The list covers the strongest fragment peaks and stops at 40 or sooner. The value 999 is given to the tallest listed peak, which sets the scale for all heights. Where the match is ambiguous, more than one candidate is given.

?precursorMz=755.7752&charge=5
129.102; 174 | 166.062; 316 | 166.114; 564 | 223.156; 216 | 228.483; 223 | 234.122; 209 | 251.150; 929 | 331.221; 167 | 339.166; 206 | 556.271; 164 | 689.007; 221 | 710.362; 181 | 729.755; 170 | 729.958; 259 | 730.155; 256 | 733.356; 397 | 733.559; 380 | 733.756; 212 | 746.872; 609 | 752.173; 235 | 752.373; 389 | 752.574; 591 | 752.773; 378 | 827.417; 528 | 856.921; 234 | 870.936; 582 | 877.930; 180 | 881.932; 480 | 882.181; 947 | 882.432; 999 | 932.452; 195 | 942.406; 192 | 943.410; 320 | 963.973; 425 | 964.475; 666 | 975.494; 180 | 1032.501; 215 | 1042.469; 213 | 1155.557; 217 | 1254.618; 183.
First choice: LHTFESHKDEIFQVHWSPHNETILASSGTDRR, probability 90%
Chemical formula: C166H248N50O52
Monoisotopic mass: 3773.8299 Da
Precursor mass error: +2.6 ppm
Backbone bonds with an ion: 8 of 31
Source protein: Histone-binding protein RBBP7 (RBBP7, Q16576)
Protein positions: 309-340
Protein's organism: Homo sapiens
Neutral mass: 3773.840 Da
Stretches of unproven order: L1-H2, T3-K8, D9-V14, P18-H19, N20-D30
Peak identities: 251.15 -> b2 | 964.48 -> y17 2+ M+1 | 752.57 -> prec-NH3 5+ M+1 | 870.94 -> y16 2+ | 166.11 -> y2 2+ | 827.42 -> y15 2+ | 963.97 -> y17 2+ | 752.37 -> prec-NH3 5+ | 752.77 -> prec-NH3 5+ M+2 | 752.17 -> prec-H2O 5+ | 223.16 -> a2 | 1032.50 -> y18 2+ | 932.45 -> y24 3+ | 710.36 -> y13 2+ | 331.22 -> y2

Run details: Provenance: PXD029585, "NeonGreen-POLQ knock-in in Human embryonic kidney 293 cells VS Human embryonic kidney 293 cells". Species of origin: Homo sapiens. The enzyme used for digestion was trypsin. Fragmentation: HCD; instrument: Orbitrap Exploris 480.